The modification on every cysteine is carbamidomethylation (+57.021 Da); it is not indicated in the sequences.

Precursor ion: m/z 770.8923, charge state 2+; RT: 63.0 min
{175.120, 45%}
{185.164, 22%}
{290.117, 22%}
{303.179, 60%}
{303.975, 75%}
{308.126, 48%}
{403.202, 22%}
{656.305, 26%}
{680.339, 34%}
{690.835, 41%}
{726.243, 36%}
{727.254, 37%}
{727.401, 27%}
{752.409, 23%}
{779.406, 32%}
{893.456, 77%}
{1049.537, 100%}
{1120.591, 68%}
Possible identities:
1. YGSLAGVNVVYDQR (0.99)
Modifications: none
Formula: C68H105N19O22
Bond coverage: 8 of 13
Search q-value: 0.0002
Protein match: Transformer-2 protein homolog alpha (tra2a, Q7T2A0)
Protein positions: 158-171
Species: Danio rerio
Fragment assignments:
175.120 → y1
290.117 → b3-18
303.179 → y2
308.126 → b3
403.202 → b4-18
680.339 → y5
779.406 → y6
893.456 → y7
1049.537 → y9
1120.591 → y10

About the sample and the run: Sample source (organism): Danio rerio. Sample conditions: material: photoreceptor outer segments (retina); genotype: bbs1 knockout; time: adult, 5 months; extract: sucrose gradient enriched outer segments. Peptides were generated by digestion with trypsin. MS/MS on Q Exactive HF, fragmentation by HCD.